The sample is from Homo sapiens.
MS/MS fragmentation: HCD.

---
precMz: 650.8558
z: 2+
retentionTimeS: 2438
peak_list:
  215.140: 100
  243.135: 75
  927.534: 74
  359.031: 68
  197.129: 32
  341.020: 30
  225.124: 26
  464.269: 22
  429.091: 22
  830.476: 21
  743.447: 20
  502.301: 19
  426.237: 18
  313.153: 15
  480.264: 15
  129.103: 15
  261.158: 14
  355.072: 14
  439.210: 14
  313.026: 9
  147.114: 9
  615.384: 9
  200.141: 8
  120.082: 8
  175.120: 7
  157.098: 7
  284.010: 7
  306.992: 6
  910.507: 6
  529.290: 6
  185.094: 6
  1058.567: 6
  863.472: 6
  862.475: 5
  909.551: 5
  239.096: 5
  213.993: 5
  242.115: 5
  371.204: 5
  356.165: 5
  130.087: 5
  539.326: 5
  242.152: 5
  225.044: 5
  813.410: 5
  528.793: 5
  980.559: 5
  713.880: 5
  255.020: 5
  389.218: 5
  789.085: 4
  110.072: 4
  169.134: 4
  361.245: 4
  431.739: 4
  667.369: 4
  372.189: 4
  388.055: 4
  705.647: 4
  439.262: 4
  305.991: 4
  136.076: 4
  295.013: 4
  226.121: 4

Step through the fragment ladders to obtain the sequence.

The precursor appears at m/z 650.8558 with charge 2+; its neutral mass is 1299.697 Da.

Take water plus a proton (19.018) as the start and read the y series from the C-terminus:
y1 147.114: +128.096 = K
y2 261.158: +114.044 = N
y3 389.218: +128.060 = Q
y4 502.301: +113.083 = L/I
y5 615.384: +113.083 = L/I
y 743.447: +128.063 = possibly Q, or A + G (order not shown)
y 830.476: +87.029 = S
y 927.534: +97.058 = P
y 1058.567: +131.033 = M
Between the last y ion and the whole peptide (MH+): 242.14 = possibly E + L/I, or K + N (order not shown)

Together the steps give [242.14 Da]MPS[128.063 Da]LLQNK, with each open stretch written as its mass. I and L are not distinguished.

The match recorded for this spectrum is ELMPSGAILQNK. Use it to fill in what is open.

Gap 242.14 -> EL (242.127)
Gap 128.063 -> GA (128.059)
Total: 1299.686 Da calculated, 1299.697 Da from the precursor.

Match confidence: 99%
Ions assigned: y1-H2O (129.103), y1-NH3 (130.087), y1 (147.114), int(PS-CO) (157.098), int(PS) (185.094), a2 (215.140), b2-H2O (225.124), int(PSG) (242.115), int(LQ) (242.152), b2 (243.135), y2 (261.158), int(PSGA) (313.153), b3-H2O (356.165), y3-H2O (371.204), y3-NH3 (372.189), y3 (389.218), int(PSGAI) (426.237), y9 2+ (464.269), y4 (502.301), int(PSGAIL) (539.326), y5 (615.384), y7 (743.447), y8 (830.476), y9-NH3 (910.507), y9 (927.534), y10 (1058.567)